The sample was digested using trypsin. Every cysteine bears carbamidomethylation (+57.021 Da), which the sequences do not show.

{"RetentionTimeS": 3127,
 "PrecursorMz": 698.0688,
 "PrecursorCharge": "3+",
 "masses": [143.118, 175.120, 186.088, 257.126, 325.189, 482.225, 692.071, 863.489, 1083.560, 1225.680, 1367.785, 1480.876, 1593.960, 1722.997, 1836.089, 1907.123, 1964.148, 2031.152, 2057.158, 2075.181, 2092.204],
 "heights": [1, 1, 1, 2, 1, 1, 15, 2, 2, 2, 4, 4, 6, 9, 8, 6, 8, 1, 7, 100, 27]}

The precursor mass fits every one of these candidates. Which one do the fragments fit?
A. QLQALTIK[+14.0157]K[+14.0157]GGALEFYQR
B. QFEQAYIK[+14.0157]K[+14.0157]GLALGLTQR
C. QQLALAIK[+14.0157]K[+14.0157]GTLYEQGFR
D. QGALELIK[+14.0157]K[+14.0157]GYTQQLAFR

Selected: D, QGALELIK[+14.0157]K[+14.0157]GYTQQLAFR. Matched fragment ions of the b and y series: 3 for A, 2 for B, 5 for C and 12 for D.

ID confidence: 0.90
Peak annotations: 175.12 -> y1, 186.09 -> b2, 257.13 -> b3, 482.23 -> b5-17, 692.07 -> parent-18^3+, 1083.56 -> y9, 1225.68 -> y10, 1367.79 -> y11, 1480.88 -> y12, 1593.96 -> y13, 1723.00 -> y14, 1836.09 -> y15, 1907.12 -> y16, 1964.15 -> y17, 2092.20 -> parent